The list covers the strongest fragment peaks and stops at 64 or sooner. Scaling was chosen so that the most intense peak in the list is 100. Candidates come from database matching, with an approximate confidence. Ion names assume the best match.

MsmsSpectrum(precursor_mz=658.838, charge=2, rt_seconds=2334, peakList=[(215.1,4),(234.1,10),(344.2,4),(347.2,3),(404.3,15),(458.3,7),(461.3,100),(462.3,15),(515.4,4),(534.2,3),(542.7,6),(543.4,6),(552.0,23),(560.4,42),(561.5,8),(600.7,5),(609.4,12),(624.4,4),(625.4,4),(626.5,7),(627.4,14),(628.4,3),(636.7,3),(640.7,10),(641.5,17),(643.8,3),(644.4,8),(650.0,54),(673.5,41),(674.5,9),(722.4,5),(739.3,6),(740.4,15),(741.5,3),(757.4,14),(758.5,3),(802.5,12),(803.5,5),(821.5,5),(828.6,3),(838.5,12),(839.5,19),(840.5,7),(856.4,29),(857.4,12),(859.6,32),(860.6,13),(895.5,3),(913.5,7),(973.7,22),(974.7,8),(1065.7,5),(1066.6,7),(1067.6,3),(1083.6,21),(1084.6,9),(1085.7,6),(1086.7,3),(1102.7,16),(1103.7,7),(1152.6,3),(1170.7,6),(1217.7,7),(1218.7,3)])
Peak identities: 234.1 (y2 +SK) | 347.2 (y3 +I) | 404.3 (y4 +G) | 461.3 (y5 +G) | 560.4 (y6 +V) | 673.5 (y7 +L) | 802.5 (y8 +E) | 859.6 (y9 +G) | 973.7 (y10 +N) | 1102.7 (y11 +E) | 552.0 (y11^2+) | 1217.7 (y12 +D) | 609.4 (y12^2+) | 215.1 (b2 +VD) | 344.2 (b3 +E) | 458.3 (b4 +N) | 515.4 (b5 +G) | 644.4 (b6 +E) | 757.4 (b7 +L) | 856.4 (b8 +V) | 913.5 (b9 +G) | 1083.6 (b11 +GI) | 1170.7 (b12 +S) | 543.4 (y6-NH3) | 627.4 (b6-NH3) | 740.4 (b7-NH3) | 838.5 (b8-H2O) | 839.5 (b8-NH3) | 895.5 (b9-H2O) | 1065.7 (b11-H2O) | 1066.6 (b11-NH3) | 1152.6 (b12-H2O) | 650.0 (precursor-H2O^2+) | 462.3 (y5 13C) | 561.5 (y6 13C) | 628.4 (b6-NH3 13C) | 674.5 (y7 13C) | 741.5 (b7-NH3 13C) | 758.5 (b7 13C) | 803.5 (y8 13C) | 840.5 (b8-NH3 13C) | 857.4 (b8 13C) | 860.6 (y9 13C) | 974.7 (y10 13C) | 1067.6 (b11-NH3 13C) | 1103.7 (y11 13C) | 1218.7 (y12 13C)
Leading candidate: VDENGELVGGISK - 99%
PTMs: none
Elemental formula: C55H93N15O22
Share of listed intensity explained: 87%
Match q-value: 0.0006
Stretches of unproven order: none

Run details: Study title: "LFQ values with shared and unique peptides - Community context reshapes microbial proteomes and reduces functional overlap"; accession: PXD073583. Enzyme: trypsin. Fragmentation was carried out by CID. Fragment masses are of low resolution, good to about 0.5 m/z.